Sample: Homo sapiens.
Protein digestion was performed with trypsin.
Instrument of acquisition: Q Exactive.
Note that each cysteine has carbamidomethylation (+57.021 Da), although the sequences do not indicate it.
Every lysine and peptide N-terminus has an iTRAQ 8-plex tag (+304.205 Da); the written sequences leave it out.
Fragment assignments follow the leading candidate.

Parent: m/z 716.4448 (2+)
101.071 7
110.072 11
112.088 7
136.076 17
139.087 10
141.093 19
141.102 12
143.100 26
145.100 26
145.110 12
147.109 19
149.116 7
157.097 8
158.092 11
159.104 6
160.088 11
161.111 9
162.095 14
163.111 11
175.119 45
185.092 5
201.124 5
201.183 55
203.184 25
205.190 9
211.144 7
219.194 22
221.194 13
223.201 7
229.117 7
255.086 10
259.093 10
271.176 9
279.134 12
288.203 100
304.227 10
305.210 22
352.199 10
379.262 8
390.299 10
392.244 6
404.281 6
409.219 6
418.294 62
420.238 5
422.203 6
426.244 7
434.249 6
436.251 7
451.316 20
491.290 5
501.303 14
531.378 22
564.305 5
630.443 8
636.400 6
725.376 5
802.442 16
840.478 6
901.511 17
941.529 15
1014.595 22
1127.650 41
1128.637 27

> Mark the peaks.
y(1) at 175.119 | y(2) at 288.203 | y(7) at 802.442 | y(8) at 901.511 | y(9) at 1014.595 | b(1) at 418.294 | b(2) at 531.378 | b(3) at 630.443 | y(1)-NH3 at 158.092 | y(2)-NH3 at 271.176 | a(1) at 390.299 | immonium Q at 101.071 | immonium R-NH3 at 112.088

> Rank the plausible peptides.
#1 LLVGTQIDLR | 0.99

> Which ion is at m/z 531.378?
m/z 531.378, ion b(2), the first 2 residues (LL), charge 1+.

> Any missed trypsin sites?
Missed sites: 0.